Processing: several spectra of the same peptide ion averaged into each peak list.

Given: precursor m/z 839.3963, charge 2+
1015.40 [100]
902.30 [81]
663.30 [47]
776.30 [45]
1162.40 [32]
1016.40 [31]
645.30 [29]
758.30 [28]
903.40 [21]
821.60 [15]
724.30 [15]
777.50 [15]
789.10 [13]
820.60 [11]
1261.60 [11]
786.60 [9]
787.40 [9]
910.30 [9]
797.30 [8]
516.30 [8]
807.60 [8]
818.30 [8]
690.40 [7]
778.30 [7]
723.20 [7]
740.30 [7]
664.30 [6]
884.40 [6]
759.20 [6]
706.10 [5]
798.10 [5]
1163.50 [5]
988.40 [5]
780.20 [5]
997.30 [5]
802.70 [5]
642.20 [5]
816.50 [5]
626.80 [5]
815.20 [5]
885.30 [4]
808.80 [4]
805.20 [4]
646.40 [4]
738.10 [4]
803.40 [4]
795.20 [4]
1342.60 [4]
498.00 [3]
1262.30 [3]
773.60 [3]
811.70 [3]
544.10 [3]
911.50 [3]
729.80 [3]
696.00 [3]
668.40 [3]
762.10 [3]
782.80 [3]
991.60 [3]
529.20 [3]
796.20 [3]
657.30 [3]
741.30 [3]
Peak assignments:
516.30	b5
645.30	b6-H2O
646.40	b6-H2O+i
663.30	b6
664.30	b6+i
690.40	y6
758.30	b7-H2O
759.20	b7-H2O+i
776.30	b7
805.20	y7
884.40	y8-H2O
902.30	y8
903.40	y8+i
988.40	b9
1015.40	y9
1016.40	y9+i
1162.40	y10
1163.50	y10+i
1261.60	y11
Leading candidate: ETSVVFLPDPQETES - very strong
PTMs: none
Chemical formula: C73H112N16O29
Monoisotopic mass: 1676.7781 Da
Cleavages seen: 6 of 14
Residues whose order the peaks leave open: E1-V4, P10-S15

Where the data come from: The origin of the sample is Rattus norvegicus. These are CID spectra. Fragment masses are of low resolution, good to about 0.5 m/z.